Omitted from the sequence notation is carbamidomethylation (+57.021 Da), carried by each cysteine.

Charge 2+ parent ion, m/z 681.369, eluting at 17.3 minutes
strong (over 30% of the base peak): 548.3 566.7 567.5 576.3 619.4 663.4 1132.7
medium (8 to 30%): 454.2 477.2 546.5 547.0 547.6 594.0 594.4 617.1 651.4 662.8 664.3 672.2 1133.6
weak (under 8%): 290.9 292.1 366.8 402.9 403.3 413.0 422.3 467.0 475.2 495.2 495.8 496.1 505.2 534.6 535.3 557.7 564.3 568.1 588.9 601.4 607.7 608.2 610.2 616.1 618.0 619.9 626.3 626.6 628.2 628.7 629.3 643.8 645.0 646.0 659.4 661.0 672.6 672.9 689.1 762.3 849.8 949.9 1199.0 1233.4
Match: TKPSVSETEKQK
Probability: 99%
Modifications: none
Chemical formula: C57H100N16O22
Precursor neutral mass: 1360.723 Da
Residues the ladder does not order: T1-K2, P3-S6, E7-E9, K10-K12
Matched peaks: 403.3 is y3 | 495.2 is b5-18 | 566.7 is y10(2+) | 672.2 is precursor-18(2+) | 762.3 is y6 | 1132.7 is y10 | 1133.6 is y10 isotope

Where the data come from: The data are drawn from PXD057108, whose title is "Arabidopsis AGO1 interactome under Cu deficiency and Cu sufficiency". The sample analysed here came from Arabidopsis thaliana. Sample details: strain: Col-0; material: seedlings; time: 12 days growth; extract: Strep-Tactin affinity purification of TST-AGO1 complexes. Digestion protease: trypsin. Peptides were fragmented with CID and the spectra were recorded on Orbitrap Fusion. MS2 resolution: low (0.5 m/z tolerance).